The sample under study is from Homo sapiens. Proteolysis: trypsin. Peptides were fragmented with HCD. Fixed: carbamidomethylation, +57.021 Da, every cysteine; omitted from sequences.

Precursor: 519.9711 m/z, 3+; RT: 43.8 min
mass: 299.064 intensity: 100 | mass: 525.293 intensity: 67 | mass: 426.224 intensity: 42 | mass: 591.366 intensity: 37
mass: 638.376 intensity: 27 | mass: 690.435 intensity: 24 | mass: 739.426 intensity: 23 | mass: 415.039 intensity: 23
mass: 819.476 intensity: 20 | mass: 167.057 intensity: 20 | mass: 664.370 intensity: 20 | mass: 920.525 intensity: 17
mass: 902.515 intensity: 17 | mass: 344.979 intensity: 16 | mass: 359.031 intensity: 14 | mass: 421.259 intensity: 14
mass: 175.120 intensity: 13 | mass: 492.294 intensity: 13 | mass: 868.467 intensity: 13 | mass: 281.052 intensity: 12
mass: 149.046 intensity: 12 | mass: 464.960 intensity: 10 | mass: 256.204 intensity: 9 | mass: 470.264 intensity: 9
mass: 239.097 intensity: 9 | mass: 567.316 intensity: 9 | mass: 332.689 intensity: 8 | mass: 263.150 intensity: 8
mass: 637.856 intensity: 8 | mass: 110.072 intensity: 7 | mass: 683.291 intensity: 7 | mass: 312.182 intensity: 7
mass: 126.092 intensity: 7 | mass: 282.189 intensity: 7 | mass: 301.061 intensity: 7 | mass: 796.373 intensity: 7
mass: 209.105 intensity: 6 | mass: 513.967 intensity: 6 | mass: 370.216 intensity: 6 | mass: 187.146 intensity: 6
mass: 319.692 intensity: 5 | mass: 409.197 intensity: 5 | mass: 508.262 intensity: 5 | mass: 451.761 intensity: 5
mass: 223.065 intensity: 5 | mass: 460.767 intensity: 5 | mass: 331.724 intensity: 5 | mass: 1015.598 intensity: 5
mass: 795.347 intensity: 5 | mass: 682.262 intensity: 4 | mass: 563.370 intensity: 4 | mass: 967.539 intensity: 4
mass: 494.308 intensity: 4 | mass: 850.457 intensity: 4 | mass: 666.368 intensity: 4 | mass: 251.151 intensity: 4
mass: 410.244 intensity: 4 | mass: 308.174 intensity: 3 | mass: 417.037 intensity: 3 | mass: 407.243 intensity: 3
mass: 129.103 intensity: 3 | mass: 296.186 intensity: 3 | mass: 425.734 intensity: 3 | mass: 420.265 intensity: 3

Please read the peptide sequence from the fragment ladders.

The precursor is at m/z 519.9711, its charge is 3+, and its neutral mass is 1556.891 Da.

For the y series, read from the C-terminus and start from water plus a proton (19.018):
y1 175.120: +156.102 = R
y2 312.182: +137.062 = H
y3 426.224: +114.042 = N
y4 525.293: +99.069 = V
y5 638.376: +113.083 = L/I
y6 739.426: +101.050 = T
y7 868.467: +129.041 = E
y8 967.539: +99.072 = V
Going from the last y ion to the whole peptide (MH+): 590.36 = a gap, not read here

Here is the b series, read from the N-terminus and starting from a proton (1.007):
b? 421.259: +420.252 = a gap, not read here
b? 492.294: +71.035 = A
b? 591.366: +99.072 = V
b? 690.435: +99.069 = V
b? 819.476: +129.041 = E
b? 920.525: +101.049 = T

These steps get as far as <gap 420.252>AVVETLVNHR, leaving the gaps open. L = Leu or Ile.

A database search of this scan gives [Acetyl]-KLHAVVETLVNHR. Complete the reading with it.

420.252 Da is [Acetyl]-KLH, whose residues add up to 420.249.
The peptide's calculated mass is 1556.879 Da.

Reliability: high
Marked peaks: [(525.29, "y4"), (426.22, "y3"), (591.37, "b5"), (638.38, "y5"), (690.44, "b6"), (739.43, "y6"), (819.48, "b7"), (920.53, "b8"), (902.52, "b8-18"), (421.26, "b3"), (175.12, "y1"), (492.29, "b4"), (868.47, "y7"), (256.20, "a2"), (263.15, "y4^2"), (637.86, "y11^2"), (110.07, "imm H"), (312.18, "y2"), (209.11, "internal HA"), (513.97, "precursor-18^3"), (370.22, "y6^2"), (319.69, "y5^2"), (409.20, "y3-17"), (508.26, "y4-17"), (451.76, "b8-18^2"), (460.77, "b8^2"), (1015.60, "b9-18"), (563.37, "a5"), (967.54, "y8"), (850.46, "y7-18"), (251.15, "internal LH"), (410.24, "b7^2"), (308.17, "internal HAV"), (407.24, "internal HAVV"), (296.19, "b5^2"), (425.73, "y7-18^2")]